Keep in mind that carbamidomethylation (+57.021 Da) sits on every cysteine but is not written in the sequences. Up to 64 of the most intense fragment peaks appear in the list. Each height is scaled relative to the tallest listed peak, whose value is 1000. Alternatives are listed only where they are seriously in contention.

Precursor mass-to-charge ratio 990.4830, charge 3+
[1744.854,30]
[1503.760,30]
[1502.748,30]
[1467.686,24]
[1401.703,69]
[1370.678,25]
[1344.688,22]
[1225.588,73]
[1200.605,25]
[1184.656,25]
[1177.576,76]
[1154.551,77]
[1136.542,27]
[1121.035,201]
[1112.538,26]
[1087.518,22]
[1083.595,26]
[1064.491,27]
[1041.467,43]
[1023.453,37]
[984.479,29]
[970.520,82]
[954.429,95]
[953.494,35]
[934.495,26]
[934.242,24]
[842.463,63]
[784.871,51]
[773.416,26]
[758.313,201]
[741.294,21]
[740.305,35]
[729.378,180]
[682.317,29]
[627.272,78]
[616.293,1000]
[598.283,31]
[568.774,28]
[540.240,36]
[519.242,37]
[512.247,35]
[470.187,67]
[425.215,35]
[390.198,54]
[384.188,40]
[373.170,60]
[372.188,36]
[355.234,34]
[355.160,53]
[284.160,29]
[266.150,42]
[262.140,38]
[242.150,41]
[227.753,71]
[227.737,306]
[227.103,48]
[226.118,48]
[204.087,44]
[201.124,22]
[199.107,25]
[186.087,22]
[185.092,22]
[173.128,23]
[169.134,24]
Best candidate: SPQAQDMPVSIAGGQTGCTIQLLPEQDK (confident, 99%)
PTMs: only the fixed ones | Elemental formula: C124H205N35O45S2 | Cleavages seen: 21 of 27
Peak identities:
- 262.140: y2
- 390.198: y3
- 519.242: y4
- 616.293: y5
- 729.378: y6
- 842.463: y7
- 970.520: y8
- 1083.595: y9
- 1184.656: y10
- 1344.688: y11
- 1401.703: y12
- 1502.748: y13
- 1744.854: y16
- 185.092: b2
- 384.188: b4
- 512.247: b5
- 627.272: b6
- 758.313: b7
- 954.429: b9
- 1041.467: b10
- 1154.551: b11
- 1225.588: b12
- 1467.686: b15
- 372.188: y3-H2O
- 373.170: y3-NH3
- 598.283: y5-H2O
- 953.494: y8-NH3
- 740.305: b7-H2O
- 741.294: b7-NH3
- 1023.453: b10-H2O
- 1136.542: b11-H2O
- 984.479: precursor-H2O³⁺
- 173.128: int SI-CO
- 186.087: int GQ
- 199.107: int PE-CO
- 201.124: int SI
- 226.118: int PQ
- 227.103: int PE
- 242.150: int IQ
- 266.150: int PVS-H2O
- 284.160: int PVS
- 355.160: int PEQ
- 355.234: int IQL
- 425.215: int PQAQ
- 470.187: int PEQD
- 540.240: int PQAQD
- 1503.760: y13 13C

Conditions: The protease used was trypsin. Fragmentation technique: HCD.